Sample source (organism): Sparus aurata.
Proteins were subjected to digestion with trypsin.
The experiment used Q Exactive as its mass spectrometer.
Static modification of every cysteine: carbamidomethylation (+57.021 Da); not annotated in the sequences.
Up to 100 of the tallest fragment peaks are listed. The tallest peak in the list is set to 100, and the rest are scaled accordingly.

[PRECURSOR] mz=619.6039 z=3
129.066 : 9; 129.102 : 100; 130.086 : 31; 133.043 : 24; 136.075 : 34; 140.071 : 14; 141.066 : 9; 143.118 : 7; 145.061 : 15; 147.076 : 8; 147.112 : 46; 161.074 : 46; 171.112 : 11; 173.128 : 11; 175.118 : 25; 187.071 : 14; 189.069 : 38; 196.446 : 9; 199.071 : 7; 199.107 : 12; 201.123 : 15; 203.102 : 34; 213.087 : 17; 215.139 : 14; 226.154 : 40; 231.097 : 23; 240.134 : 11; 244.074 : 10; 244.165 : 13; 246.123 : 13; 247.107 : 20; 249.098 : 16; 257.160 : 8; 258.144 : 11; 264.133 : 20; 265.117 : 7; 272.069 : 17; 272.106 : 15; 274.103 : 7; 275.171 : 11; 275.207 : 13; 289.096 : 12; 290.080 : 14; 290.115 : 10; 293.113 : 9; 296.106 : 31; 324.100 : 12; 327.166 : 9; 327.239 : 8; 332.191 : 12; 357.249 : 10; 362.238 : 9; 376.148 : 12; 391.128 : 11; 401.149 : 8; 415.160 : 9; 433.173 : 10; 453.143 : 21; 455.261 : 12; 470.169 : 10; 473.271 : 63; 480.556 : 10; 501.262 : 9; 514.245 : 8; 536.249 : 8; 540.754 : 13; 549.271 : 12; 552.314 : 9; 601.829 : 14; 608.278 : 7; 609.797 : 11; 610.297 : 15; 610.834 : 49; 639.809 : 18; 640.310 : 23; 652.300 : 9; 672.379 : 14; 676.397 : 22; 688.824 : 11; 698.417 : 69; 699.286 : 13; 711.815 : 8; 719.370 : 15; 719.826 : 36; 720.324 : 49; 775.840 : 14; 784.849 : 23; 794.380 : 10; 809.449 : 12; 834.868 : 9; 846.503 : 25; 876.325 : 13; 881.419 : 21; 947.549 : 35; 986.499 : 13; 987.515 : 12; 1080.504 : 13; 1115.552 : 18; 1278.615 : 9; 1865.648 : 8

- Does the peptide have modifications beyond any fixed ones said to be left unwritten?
  The answer is no.

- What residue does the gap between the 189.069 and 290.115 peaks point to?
  The distance between the peaks is 101.046, which fits the residue mass of threonine (T), 101.048.

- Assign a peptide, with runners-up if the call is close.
  1) GMTECYECQPKPTQK [confident]

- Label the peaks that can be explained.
  129.102 -> y1-H2O, 130.086 -> y1-NH3, 133.043 -> Imm-C(cam), 136.075 -> Imm-Y, 147.112 -> y1, 161.074 -> a2, 189.069 -> b2, 257.160 -> y2-H2O, 258.144 -> y2-NH3, 272.106 -> b3-H2O, 275.171 -> y2, 290.115 -> b3, 327.166 -> int PTQ, 391.128 -> int TEC, 401.149 -> b4-H2O, 453.143 -> int ECY, 455.261 -> y4-H2O, 473.271 -> y4, 514.245 -> int CQPK, 549.271 -> y9-H2O++, 552.314 -> int PKPTQ, 639.809 -> y10++, 640.310 -> y10++ isotope, 698.417 -> y6, 719.826 -> y11++, 720.324 -> y11++ isotope, 809.449 -> y7-NH3, 834.868 -> y13++, 986.499 -> y8, 1115.552 -> y9, 1278.615 -> y10

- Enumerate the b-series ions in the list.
  b2 and b3.

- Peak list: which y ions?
  y1, y2, y4, y6, y8, y9, y10, y11 and y13.